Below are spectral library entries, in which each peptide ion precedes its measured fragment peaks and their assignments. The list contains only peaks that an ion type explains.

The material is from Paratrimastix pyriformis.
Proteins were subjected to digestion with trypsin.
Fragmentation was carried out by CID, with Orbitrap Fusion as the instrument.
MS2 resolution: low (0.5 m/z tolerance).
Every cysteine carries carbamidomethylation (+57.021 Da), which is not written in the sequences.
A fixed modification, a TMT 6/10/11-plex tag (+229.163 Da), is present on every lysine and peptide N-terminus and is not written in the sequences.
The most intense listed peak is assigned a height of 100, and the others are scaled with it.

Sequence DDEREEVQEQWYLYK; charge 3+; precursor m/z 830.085
815.46:100.00 [y4]
744.49:87.45 [b10(2+)]
919.05:65.09 [b12(2+)]
652.34:62.70 [y3]
1014.93:60.64 [y13(2+)]
539.36:55.86 [y2]
680.21:45.02 [b9(2+)]
975.54:40.87 [b13(2+)]
460.08:40.43 [b2]
615.96:36.47 [b8(2+)]
816.65:36.16 [y4 iso1]
376.19:33.06 [y1]
837.33:31.47 [b11(2+)]
1057.24:25.44 [b14(2+)]
502.27:25.05 [b6(2+)]
1129.57:19.80 [y6]
589.25:16.06 [b3]
1001.52:15.22 [y5]
653.42:14.90 [y3 iso1]
345.22:13.71 [b1]
1072.59:10.24 [y14(2+)]
950.95:10.21 [y12(2+)]
1487.70:8.66 [b10]
1342.59:7.73 [b9-17]
1488.80:7.35 [b10 iso1]
Estimated probability: 0.99

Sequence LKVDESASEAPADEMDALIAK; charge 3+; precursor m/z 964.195
745.07:100.00 [b10(2+)]
1166.59:41.02 [b18(2+)]
709.59:35.40 [b9(2+)]
1074.47:34.30 [b16(2+)]
1222.99:30.64 [b19(2+)]
1402.82:26.27 [y11]
1403.83:23.67 [y11 iso1]
886.57:20.95 [b13(2+) or a4]
560.34:20.74 [y3]
447.31:19.42 [y2]
1488.95:14.82 [b10]
951.09:12.82 [b14(2+)]
859.48:11.67 [y6]
1489.88:11.47 [b10 iso1]
673.43:11.06 [y4]
457.74:9.94 [b4(2+)]
1258.33:9.69 [b20(2+)]
1016.92:9.59 [b15(2+)]
376.27:8.82 [y1]
1119.68:8.53 [y8]
990.68:7.95 [y7]
829.04:6.54 [b12(2+)]
1417.89:5.88 [b9]
1234.73:5.58 [y9]
1473.81:5.35 [y12]
914.65:5.25 [b4]
1418.82:4.73 [b9 iso1]
601.53:4.57 [b7(2+)]
448.37:4.07 [y2 iso1]
735.96:3.92 [b10-18(2+)]
674.40:3.90 [y4 iso1]
860.63:3.89 [y6 iso1]
1474.90:3.22 [y12 iso1]
565.97:3.06 [b6(2+)]
1201.81:2.97 [b7]
561.49:2.87 [y3 iso1]
991.73:2.76 [y7 iso1]
915.54:2.64 [b4 iso1]
737.29:2.30 [y12(2+)]
1305.72:2.20 [y10]
1235.67:1.60 [y9 iso1]
Estimated probability: 0.99

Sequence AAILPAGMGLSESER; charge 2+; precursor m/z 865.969
1133.60:100.00 [y11]
598.34:58.15 [b4]
485.32:45.92 [b3]
372.23:36.45 [b2]
1246.71:35.52 [y12]
1430.83:16.00 [y14]
856.96:14.05 [precursor-18(2+)]
1359.77:12.79 [y13]
301.26:12.51 [b1]
457.31:9.80 [a3]
1134.51:9.34 [y11 iso1]
965.44:7.70 [y9]
1340.79:6.64 [b12]
391.20:5.91 [y3]
766.49:5.84 [b6]
344.32:5.58 [a2]
273.26:4.73 [a1]
1556.86:4.43 [b14]
954.55:4.34 [b8]
1036.48:3.82 [y10]
486.26:3.66 [b3 iso1]
1247.71:3.45 [y12 iso1]
599.36:3.35 [b4 iso1]
823.49:3.05 [b7]
1431.69:2.96 [y14 iso1]
1124.75:2.86 [b10]
908.43:2.62 [y8]
607.17:2.26 [y5]
1011.55:2.08 [b9]
1360.77:1.38 [y13 iso1]
1037.64:1.30 [y10 iso1]
Estimated probability: 0.99

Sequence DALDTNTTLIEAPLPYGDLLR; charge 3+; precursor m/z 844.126
644.57:100.00 [b10(2+) or b4]
1043.55:99.90 [y9]
744.59:93.99 [b12(2+)]
1044.61:84.33 [y9 iso1]
709.06:80.37 [b11(2+)]
833.39:30.15 [y7]
587.99:27.64 [b9(2+)]
522.41:24.91 [y9(2+)]
735.82:17.75 [y13(2+) or b12-18(2+)]
1114.71:17.21 [y10]
1174.75:15.97 [b9]
1243.75:13.85 [y11]
1244.71:12.83 [y11 iso1]
1175.72:11.44 [b9 iso1]
1061.55:10.24 [b8]
557.96:10.10 [y10(2+)]
678.96:7.86 [y12(2+)]
1487.89:5.62 [b12]
1416.90:5.57 [b11]
1417.89:5.26 [b11 iso1]
1488.95:4.70 [b12 iso1]
1356.76:4.63 [y12]
529.30:4.37 [b3]
1062.47:3.71 [b8 iso1]
573.27:2.88 [y5]
1357.89:2.85 [y12 iso1]
849.53:2.66 [b14(2+)]
622.42:2.62 [y11(2+)]
Estimated probability: 0.99

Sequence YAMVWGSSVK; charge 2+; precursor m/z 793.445
376.28:100.00 [y1]
694.36:89.53 [b4]
892.44:77.41 [y6]
595.30:72.13 [b3]
706.37:69.55 [y5]
475.34:44.53 [y2]
393.21:43.03 [b1]
1193.66:39.92 [y9]
464.24:38.45 [b2]
1194.65:36.09 [y9 iso1]
991.63:33.16 [y7]
377.27:27.08 [y1 iso1]
880.40:26.02 [b5]
649.37:25.13 [y4]
562.34:20.40 [y3]
476.32:18.11 [y2 iso1]
1122.70:17.27 [y8]
365.19:16.72 [a1]
394.30:13.40 [b1 iso1]
937.35:9.90 [b6]
567.36:9.66 [a3]
650.57:8.44 [y4 iso1]
436.31:8.33 [a2]
689.38:8.24 [y5-17]
Estimated probability: 0.99